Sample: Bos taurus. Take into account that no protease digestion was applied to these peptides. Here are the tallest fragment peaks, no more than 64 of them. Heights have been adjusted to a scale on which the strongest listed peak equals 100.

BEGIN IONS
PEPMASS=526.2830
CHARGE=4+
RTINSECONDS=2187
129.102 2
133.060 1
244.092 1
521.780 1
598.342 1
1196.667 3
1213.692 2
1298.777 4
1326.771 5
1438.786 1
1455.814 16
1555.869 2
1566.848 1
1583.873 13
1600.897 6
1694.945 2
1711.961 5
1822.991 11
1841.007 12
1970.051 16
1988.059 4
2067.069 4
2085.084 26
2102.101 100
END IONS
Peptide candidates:
* RRASWRIISSIEQKEEN - 90%
Modifications: none | Molecular formula: C89H148N30O29 | Monoisotopic mass: 2101.1028 Da | Precursor mass error: +0.0 ppm | Share of listed intensity explained: 83% | Backbone bonds with an ion: 7 of 16 | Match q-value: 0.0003 | Observed mass: 2101.103 Da | Order not shown by the fragments: R1-S10
Peak annotations:
| m/z | ion |
|---|---|
| 133.060 | y1 |
| 244.092 | y2-H2O |
| 521.780 | p-H2O⁴⁺ |
| 598.342 | b10-H2O²⁺ |
| 1196.667 | b10-NH3 |
| 1213.692 | b10 |
| 1298.777 | a11 |
| 1326.771 | b11 |
| 1438.786 | b12-NH3 |
| 1455.814 | b12 |
| 1555.869 | a13 |
| 1566.848 | b13-NH3 |
| 1583.873 | b13 |
| 1694.945 | b14-NH3 |
| 1711.961 | b14 |
| 1822.991 | b15-H2O |
| 1841.007 | b15 |
| 1970.051 | b16 |
| 2102.101 | p |